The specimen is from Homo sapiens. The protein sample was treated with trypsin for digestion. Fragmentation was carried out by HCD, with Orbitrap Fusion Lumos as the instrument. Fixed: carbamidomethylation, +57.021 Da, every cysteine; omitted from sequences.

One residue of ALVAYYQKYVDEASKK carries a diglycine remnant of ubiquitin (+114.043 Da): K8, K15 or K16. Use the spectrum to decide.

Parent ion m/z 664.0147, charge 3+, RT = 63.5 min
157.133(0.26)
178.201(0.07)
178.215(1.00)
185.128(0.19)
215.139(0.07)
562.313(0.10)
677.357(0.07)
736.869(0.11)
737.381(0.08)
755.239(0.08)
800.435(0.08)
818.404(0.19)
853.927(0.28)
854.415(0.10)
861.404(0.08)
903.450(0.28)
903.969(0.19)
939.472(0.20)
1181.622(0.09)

The modification is on K8: ALVAYYQK[GG]YVDEASKK. The assignment to K8 agrees with y5 at 562.313, y6 at 677.357 and y8 at 939.472, while the assignment to K15 does not. For y5 at 562.313, y6 at 677.357 and y8 at 939.472, K8 gives a match and placement on K16 gives none.

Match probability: 0.99
Peak assignments:
562.313 → y5
677.357 → y6
939.472 → y8
1181.622 → y9
736.869 → y11++
818.404 → y12++
853.927 → y13++
903.450 → y14++
185.128 → b2
157.133 → a2